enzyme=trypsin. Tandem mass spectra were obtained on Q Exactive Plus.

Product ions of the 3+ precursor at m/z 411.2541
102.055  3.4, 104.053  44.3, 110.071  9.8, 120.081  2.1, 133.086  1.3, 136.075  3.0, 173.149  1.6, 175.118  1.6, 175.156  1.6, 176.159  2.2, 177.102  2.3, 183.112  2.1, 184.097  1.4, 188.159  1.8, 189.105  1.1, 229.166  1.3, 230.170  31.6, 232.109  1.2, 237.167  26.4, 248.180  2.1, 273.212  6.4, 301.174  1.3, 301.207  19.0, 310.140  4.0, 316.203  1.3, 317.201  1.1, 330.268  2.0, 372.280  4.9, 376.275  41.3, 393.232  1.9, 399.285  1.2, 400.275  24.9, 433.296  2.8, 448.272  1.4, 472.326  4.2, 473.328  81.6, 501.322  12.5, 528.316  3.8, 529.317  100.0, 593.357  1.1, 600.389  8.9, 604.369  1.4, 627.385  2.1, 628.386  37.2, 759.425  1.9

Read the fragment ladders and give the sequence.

A neutral mass of 1230.740 Da follows from the precursor at m/z 411.2541 with charge 3+.

In the y series, reading runs from the C-terminus and begins at water plus a proton (19.018):
y1 376.275: +357.257 = K(+229.16)
y2 473.328: +97.053 = P
y3 604.369: +131.041 = M
From the end of the y ladder to the whole peptide (MH+): 627.38 = an open gap

Starting from a proton (1.007), the b series reads from the N-terminus:
b1 301.207: +300.200 = A with the terminal +229.16
b2 400.275: +99.068 = V
b3 529.317: +129.042 = E
b4 628.386: +99.069 = V
b5 759.425: +131.039 = M
Gap from the last b ion to MH+ - H2O: 454.31 = a gap that could be K(+229.16) + P

This spectrum was matched to [+229.1629]-AVEVMPK[+229.1629], which has a computed mass of 1230.741 Da.

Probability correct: 0.99
Peak assignments: 102.06 = E immonium; 104.05 = M immonium; 230.17 = whole tag; 237.17 = y2++; 273.21 = a1; 301.21 = b1; 372.28 = a2; 376.28 = y1; 400.28 = b2; 473.33 = y2; 501.32 = a3; 529.32 = b3; 600.39 = a4; 604.37 = y3; 628.39 = b4; 759.43 = b5